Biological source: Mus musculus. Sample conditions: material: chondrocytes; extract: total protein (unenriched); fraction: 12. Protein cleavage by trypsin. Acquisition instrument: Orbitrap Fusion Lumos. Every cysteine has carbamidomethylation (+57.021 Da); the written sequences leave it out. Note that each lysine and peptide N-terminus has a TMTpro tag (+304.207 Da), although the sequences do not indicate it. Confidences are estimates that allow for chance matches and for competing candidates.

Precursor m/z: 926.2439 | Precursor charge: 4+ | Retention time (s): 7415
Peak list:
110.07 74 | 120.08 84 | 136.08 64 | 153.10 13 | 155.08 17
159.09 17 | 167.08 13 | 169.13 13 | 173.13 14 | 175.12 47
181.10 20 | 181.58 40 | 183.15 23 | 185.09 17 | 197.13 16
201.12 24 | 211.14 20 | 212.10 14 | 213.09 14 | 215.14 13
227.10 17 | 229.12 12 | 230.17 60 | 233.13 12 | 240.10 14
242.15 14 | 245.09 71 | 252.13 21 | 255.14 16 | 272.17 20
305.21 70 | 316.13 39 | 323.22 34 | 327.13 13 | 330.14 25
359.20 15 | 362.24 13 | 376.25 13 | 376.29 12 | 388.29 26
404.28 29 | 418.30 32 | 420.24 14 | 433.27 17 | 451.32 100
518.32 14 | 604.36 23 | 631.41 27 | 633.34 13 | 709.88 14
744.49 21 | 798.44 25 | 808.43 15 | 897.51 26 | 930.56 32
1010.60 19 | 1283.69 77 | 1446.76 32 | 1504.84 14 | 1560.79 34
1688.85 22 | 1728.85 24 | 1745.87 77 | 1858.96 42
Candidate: VNLIGEHTDYNQGLVLPM[Oxidation]ALELVTVM[Oxidation]VGSPR
Posterior probability: 0.90
Formula: C157[13C]7H270N40[15N]2O50S2; Mass error: -0.8 ppm; Explained intensity: 48%; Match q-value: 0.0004; Protein match: Galactokinase (Galk1, Q9R0N0); Residues: 38-68; Species: Mus musculus; Precursor neutral mass: 3700.946 Da
Peaks accounted for:
175.12 y1
272.17 y2
359.20 y3
404.28 b1
518.32 b2
631.41 b3
744.49 b4
930.56 b6
1283.69 b9
1446.76 b10
1560.79 b11
1688.85 b12
1745.87 b13
1858.96 b14
255.14 y2-NH3
798.44 y8-CH4SO
897.51 y9-CH4SO
1010.60 y10-CH4SO
633.34 b9-H2O²⁺
1728.85 b13-NH3
376.29 a1
316.13 int PM[Oxidation]A
110.07 immonium H
136.08 immonium Y
305.21 cleaved tag